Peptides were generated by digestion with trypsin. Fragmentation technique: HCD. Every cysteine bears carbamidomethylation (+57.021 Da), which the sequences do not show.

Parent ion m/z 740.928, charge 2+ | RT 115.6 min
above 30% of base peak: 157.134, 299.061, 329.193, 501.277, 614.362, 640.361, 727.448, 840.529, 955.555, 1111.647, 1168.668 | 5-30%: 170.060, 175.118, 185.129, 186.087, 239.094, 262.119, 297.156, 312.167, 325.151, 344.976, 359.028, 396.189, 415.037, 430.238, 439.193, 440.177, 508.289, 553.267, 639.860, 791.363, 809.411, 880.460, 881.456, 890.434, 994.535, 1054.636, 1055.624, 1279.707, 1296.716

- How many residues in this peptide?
  It contains 15 residues.

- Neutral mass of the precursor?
  1479.841 Da, calculated as (m/z − 1.00728) × 2.

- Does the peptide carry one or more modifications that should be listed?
  None to report.

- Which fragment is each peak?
  a2 157.134
y1 175.118
b2 185.129
int. QG 186.087
y3-NH3 312.167
y3 329.193
y4 430.238
y5 501.277
b6-H2O 508.289
y6 614.362
y13-H2O++ 639.860
y13-H2O++ isotope 640.361
y7 727.448
y8 840.529
y9 955.555
y11 1111.647
y12 1168.668
y13-NH3 1279.707
y13 1296.716

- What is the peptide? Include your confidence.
  ALQGGVDILIATPGR
Match probability: 0.99
Competing matches: nothing close

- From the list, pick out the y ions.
  y1, y3, y4, y5, y6, y7, y8, y9, y11, y12 and y13.

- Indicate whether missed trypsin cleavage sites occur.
  Missed cleavages: none.

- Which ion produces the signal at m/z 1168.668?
  The ion observed at m/z 1168.668 is y12. It represents the last 12 residues (GGVDILIATPGR), charge 1+.

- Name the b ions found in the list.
  b2.